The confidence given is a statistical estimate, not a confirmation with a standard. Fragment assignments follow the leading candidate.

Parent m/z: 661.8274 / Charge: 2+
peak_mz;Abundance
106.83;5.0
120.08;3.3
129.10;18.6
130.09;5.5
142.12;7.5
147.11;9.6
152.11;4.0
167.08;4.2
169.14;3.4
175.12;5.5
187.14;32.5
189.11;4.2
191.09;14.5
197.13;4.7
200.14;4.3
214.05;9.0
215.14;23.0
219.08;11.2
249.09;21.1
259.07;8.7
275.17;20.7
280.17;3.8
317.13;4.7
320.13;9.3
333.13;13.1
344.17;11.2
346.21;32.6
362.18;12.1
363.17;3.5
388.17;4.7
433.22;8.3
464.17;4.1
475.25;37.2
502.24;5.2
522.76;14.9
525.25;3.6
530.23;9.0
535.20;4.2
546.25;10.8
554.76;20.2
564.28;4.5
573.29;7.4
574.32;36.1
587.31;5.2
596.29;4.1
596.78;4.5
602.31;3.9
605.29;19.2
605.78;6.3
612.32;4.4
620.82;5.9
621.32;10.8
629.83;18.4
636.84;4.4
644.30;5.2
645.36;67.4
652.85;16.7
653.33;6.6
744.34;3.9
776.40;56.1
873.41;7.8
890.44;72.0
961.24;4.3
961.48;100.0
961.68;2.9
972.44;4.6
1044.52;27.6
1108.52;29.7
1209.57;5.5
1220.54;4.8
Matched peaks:
- y1-H2O, 129.10
- y1-NH3, 130.09
- y1, 147.11
- a2, 187.14
- int(M(ox)A-CO), 191.09
- b2-H2O, 197.13
- y2-H2O, 200.14
- b2, 215.14
- int(M(ox)A), 219.08
- int(TM(ox)), 249.09
- y3, 275.17
- int(ANM), 317.13
- int(TM(ox)A), 320.13
- int(M(ox)AN), 333.13
- b3-H2O, 344.17
- y4, 346.21
- b3, 362.18
- int(ANMA), 388.17
- b4, 433.22
- y5, 475.25
- y11-CH4SO²⁺, 522.76
- b5-NH3, 530.23
- y11-NH3²⁺, 546.25
- y11²⁺, 554.76
- y12-CH4SO²⁺, 573.29
- y6, 574.32
- y12-NH3²⁺, 596.78
- y12²⁺, 605.29
- precursor-CH4SO²⁺, 629.83
- y7, 645.36
- y8, 776.40
- y9-NH3, 873.41
- y9, 890.44
- y10, 961.48
- y11-CH4SO, 1044.52
- y11, 1108.52
- y12, 1209.57
Match: LTM(ox)ANMAVEAGAK
P(correct): 99%
Mods: oxidation on M3 | Formula: C54H95N15O19S2 | Theoretical neutral mass: 1321.6370 Da | Precursor mass error: +2.4 ppm | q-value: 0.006 | Protein: 3-isopropylmalate dehydratase large subunit (leuC, A0A6N7INW7) | Location: 212-224 | Measured neutral mass: 1321.640 Da

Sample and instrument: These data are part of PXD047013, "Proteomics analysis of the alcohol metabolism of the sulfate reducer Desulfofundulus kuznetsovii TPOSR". The material is from Desulfofundulus sp. TPOSR. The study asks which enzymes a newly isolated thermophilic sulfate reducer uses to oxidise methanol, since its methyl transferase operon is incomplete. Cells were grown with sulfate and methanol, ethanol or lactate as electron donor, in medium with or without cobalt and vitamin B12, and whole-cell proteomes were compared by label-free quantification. Experimental condition: strain: TPOSR (DSM 110707); genome: GCF_011393055.1; material: cells; treatment: lactate (20 mM) as electron donor; time: mid-exponential phase. Proteolysis was carried out with trypsin. Fragment spectra were generated by HCD and measured on Orbitrap Exploris 480.